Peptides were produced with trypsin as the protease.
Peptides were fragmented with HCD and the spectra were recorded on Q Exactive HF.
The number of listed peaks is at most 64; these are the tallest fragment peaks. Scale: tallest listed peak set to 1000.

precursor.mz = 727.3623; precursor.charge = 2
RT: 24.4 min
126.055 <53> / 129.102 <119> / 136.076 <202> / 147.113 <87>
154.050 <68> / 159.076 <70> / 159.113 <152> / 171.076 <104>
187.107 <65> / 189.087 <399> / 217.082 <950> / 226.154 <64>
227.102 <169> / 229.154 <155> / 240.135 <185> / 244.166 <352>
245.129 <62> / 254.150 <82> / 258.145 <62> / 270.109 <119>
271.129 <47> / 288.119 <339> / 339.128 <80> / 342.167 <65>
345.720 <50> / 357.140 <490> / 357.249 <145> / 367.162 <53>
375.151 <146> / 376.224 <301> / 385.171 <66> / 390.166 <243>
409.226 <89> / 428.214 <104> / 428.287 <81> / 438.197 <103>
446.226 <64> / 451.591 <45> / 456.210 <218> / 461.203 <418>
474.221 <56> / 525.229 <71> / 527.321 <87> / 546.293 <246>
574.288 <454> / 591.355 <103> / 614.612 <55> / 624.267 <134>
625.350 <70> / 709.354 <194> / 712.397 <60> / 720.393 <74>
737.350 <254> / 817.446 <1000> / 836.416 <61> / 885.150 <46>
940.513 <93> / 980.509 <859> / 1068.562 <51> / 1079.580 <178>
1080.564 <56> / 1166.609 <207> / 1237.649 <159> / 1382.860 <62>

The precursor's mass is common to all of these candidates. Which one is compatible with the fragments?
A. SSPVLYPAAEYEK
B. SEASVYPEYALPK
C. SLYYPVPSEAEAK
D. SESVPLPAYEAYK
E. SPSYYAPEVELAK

B = SEASVYPEYALPK. Matched b and y ions per candidate: 1 for A, 16 for B, 1 for C, 3 for D and 1 for E.

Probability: 99%
Annotated peaks: y1 (147.113); y2 (244.166); y3 (357.249); y4 (428.287); y5 (591.355); y6 (720.393); y7 (817.446); y7++ (409.226); y8 (980.509); y9 (1079.580); y10 (1166.609); y11 (1237.649); b2 (217.082); b3 (288.119); b4 (375.151); b5 (474.221); y1-H2O (129.102); y2-H2O (226.154); b3-H2O (270.109); b4-H2O (357.140); b5-H2O (456.210); a2 (189.087); a5 (446.226); AS internal (159.076); SV-CO internal (159.113); SV internal (187.107); PE internal (227.102); ASV-H2O internal (240.135); ASV internal (258.145); YPE internal (390.166); PEYA internal (461.203); PEYAL internal (574.288); imm(Y) (136.076)